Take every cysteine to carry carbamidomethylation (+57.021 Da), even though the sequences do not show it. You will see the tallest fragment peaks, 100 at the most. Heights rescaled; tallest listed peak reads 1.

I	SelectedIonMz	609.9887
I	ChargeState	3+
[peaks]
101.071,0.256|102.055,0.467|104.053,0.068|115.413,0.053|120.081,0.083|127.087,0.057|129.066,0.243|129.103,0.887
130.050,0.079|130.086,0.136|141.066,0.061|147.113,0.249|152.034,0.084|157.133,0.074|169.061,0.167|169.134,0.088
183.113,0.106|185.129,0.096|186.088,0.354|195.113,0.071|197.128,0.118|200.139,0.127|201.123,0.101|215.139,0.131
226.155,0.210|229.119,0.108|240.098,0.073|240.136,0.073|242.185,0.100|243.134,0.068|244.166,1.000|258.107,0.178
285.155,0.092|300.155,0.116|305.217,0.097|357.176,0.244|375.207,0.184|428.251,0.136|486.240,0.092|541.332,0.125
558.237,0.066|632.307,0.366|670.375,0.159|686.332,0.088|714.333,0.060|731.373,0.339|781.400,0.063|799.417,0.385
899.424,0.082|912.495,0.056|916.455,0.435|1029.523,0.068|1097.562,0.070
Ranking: {"LKADLEEIGQVEQMPK": 0.99}
Theoretical neutral mass: 1826.9448 Da | Mass error: -0.3 ppm | Explained intensity: 81% | Bonds covered: 11 of 15 | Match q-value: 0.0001 | Neutral mass: 1826.944 Da | Residues whose order the peaks leave open: L1-K2, A3-D4, G9-Q10, E12-Q13
Peaks accounted for: 101.071 -> Q immonium; 102.055 -> E immonium; 104.053 -> M immonium; 129.103 -> y_1-18; 130.086 -> y_1-17; 147.113 -> y_1; 186.088 -> internal GQ; 200.139 -> internal KA; 201.123 -> internal DL-28; 215.139 -> internal LE-28; 226.155 -> y_2-18; 229.119 -> internal DL; 240.098 -> internal EQ-18; 242.185 -> b_2; 243.134 -> internal LE; 244.166 -> y_2; 258.107 -> internal EQ; 285.155 -> internal GQV; 300.155 -> internal ADL; 357.176 -> internal QVE; 375.207 -> y_3; 428.251 -> b_4; 486.240 -> y_4-17; 541.332 -> b_5; 632.307 -> y_5; 670.375 -> b_6; 731.373 -> y_6; 781.400 -> b_7-18; 799.417 -> b_7; 899.424 -> y_8-17; 912.495 -> b_8; 916.455 -> y_8; 1029.523 -> y_9; 1097.562 -> b_10

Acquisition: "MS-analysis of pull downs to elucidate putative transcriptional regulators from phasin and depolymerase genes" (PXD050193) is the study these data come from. Organism of origin: Cupriavidus necator H16. The digest was prepared with trypsin. For these measurements the instrument was Q Exactive HF. The software merged each recognised isotope cluster into one peak at charge 1.